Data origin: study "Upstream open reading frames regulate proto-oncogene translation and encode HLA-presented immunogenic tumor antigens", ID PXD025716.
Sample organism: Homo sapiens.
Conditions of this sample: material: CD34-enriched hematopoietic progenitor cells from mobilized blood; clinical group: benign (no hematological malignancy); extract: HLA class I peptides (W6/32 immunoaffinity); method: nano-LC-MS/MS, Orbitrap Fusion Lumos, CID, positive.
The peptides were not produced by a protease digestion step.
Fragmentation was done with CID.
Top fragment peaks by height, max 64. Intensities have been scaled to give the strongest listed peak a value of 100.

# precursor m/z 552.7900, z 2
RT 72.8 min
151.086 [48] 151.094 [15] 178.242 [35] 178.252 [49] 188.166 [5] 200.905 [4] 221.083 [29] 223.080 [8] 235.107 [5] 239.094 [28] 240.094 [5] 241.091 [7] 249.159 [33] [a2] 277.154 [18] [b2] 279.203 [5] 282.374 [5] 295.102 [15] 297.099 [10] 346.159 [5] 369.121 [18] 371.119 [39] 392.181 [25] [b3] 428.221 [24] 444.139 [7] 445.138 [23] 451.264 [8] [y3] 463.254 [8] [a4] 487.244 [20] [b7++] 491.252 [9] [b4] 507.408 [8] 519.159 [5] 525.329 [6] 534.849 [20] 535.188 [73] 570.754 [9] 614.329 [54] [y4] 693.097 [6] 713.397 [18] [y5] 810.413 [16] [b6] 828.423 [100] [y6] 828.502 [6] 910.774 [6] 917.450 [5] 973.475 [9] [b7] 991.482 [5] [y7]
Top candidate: IYDVYRYL (confidence 99%)
Chemical formula: C54H77N11O14; Monoisotopic mass: 1103.5651 Da; Explained intensity: 38%; Bond coverage: 7 of 7; Protein's organism: Homo sapiens; Measured neutral mass: 1103.565 Da; Residues whose order the peaks leave open: none